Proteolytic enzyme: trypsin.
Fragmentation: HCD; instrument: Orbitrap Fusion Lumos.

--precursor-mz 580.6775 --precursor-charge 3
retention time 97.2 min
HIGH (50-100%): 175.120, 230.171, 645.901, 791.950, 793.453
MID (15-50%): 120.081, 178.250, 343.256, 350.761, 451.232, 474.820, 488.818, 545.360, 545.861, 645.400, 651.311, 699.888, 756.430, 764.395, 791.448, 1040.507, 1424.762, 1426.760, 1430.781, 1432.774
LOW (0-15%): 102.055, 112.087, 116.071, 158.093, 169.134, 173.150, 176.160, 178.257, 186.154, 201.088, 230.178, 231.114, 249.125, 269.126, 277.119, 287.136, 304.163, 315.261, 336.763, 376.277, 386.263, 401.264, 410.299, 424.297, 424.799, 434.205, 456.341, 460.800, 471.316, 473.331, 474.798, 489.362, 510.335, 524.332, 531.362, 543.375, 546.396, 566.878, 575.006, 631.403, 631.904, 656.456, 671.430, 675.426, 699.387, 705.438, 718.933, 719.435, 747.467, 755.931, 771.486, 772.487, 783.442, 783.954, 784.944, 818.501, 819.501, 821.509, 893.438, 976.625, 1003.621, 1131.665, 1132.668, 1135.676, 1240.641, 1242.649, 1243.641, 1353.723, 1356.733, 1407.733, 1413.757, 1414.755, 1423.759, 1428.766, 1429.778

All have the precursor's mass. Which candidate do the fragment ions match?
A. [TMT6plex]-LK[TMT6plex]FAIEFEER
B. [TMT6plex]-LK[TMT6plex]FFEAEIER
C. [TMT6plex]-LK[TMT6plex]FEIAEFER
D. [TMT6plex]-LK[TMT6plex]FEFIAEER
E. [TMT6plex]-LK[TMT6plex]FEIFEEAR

C. Matched b and y ion counts: 10 for A, 10 for B, 16 for C, 13 for D and 13 for E.

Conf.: secure
Assignments: 102.055 (imm E), 112.087 (imm R-NH3), 120.081 (imm F), 158.093 (y1-NH3), 175.120 (y1), 230.171 (tag ion), 287.136 (y2-NH3), 304.163 (y2), 315.261 (a1), 343.256 (b1), 350.761 (b2++), 424.297 (b3++), 434.205 (y3-NH3), 451.232 (y3), 488.818 (b4++), 545.360 (b5++), 545.861 (b5++ 13C), 575.006 (parent-NH3+++), 645.400 (b7++), 645.901 (b7++ 13C), 651.311 (y5), 699.387 (y9++), 718.933 (b8++), 747.467 (int(K[TMT6plex]FEI)), 764.395 (y6), 893.438 (y7), 976.625 (b4), 1040.507 (y8)